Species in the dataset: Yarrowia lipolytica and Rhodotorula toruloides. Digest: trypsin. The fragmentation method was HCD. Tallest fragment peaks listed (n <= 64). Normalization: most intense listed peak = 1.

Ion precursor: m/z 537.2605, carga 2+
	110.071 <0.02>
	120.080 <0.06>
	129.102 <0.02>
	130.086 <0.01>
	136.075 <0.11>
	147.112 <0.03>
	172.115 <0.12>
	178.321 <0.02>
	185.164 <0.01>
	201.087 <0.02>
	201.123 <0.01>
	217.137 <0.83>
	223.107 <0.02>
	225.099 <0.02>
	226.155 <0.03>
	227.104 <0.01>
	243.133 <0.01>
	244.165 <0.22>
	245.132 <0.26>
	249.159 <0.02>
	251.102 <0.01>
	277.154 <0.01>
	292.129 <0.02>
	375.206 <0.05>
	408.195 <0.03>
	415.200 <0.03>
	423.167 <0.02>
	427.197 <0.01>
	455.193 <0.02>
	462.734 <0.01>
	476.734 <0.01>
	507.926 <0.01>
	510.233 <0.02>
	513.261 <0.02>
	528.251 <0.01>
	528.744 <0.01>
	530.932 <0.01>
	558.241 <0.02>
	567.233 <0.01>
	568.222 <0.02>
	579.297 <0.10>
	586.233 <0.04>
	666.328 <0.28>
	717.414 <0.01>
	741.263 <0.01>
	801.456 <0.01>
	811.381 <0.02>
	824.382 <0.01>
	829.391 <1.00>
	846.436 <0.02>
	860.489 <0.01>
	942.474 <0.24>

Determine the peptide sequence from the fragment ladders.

Given a precursor m/z of 537.2605 and a charge of 2+, the neutral mass equals 1072.506 Da.

Take water plus a proton (19.018) as the start and read the y series from the C-terminus:
y1 147.112: +128.094 = K
y2 244.165: +97.053 = P
y3 375.206: +131.041 = M
y5 579.297: +204.091 = a gap consistent with F + G
y6 666.328: +87.031 = S
y7 829.391: +163.063 = Y
y8 942.474: +113.083 = L/I
Last y ion to whole peptide (MH+): 131.04 = M

b ladder from the N-terminus, baseline proton = 1.007:
b2 245.132: +244.125 = a gap consistent with F + P, or L/I + M
b3 408.195: +163.063 = Y

That gives MLYS[204.091]MPK; these steps do not settle the rest. L = Leu or Ile.

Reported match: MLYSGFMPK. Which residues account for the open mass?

204.091: GF, 204.090 by calculation
The whole peptide comes to 1072.509 Da, against 1072.506 measured.

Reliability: firm
Matched peaks: 120.080 is immonium F, 129.102 is y1-H2O, 130.086 is y1-NH3, 136.075 is immonium Y, 147.112 is y1, 217.137 is a2, 223.107 is int YS-CO, 226.155 is y2-H2O, 244.165 is y2, 245.132 is b2, 249.159 is int LY-CO, 251.102 is int YS, 277.154 is int LY, 292.129 is int SGF, 375.206 is y3, 408.195 is b3, 415.200 is y7++, 423.167 is int SGFM, 455.193 is int YSGF, 462.734 is y8-H2O++, 528.251 is precursor-H2O++, 528.744 is precursor-NH3++, 579.297 is y5, 666.328 is y6, 811.381 is y7-H2O, 829.391 is y7, 942.474 is y8